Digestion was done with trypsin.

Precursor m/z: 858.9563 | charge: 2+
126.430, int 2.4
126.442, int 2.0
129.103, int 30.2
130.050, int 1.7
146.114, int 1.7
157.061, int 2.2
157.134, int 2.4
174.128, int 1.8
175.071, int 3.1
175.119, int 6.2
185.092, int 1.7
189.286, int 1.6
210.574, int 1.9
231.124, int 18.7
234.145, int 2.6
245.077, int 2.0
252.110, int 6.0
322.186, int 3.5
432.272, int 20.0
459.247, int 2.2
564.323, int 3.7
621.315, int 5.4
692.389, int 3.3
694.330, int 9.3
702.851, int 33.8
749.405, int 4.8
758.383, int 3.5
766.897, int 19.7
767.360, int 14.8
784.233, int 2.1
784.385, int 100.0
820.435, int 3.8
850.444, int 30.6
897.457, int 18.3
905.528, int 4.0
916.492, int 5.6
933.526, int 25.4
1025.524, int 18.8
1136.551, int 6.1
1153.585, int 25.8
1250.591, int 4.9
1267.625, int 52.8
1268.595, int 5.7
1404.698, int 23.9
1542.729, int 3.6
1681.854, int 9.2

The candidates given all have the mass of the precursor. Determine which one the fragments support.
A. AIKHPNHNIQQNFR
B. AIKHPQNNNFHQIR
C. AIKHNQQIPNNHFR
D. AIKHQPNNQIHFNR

C = AIKHNQQIPNNHFR. For the b and y ions, the match counts are 6 for A, 5 for B, 15 for C and 5 for D.

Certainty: 0.99
Fragment ions: 175.119 y1, 322.186 y2, 459.247 y3, 784.385 y6, 897.457 y7, 1025.524 y8, 1153.585 y9, 1267.625 y10, 1404.698 y11, 702.851 y11++, 766.897 y12++, 564.323 b5, 692.389 b6, 820.435 b7, 933.526 b8, 767.360 y6-NH3, 1136.551 y9-NH3, 1250.591 y10-NH3, 694.330 y11-NH3++, 758.383 y12-NH3++, 432.272 b4-H2O, 916.492 b8-NH3, 621.315 b11-NH3++, 157.134 a2, 905.528 a8, 850.444 parent-NH3++, 252.110 internal HN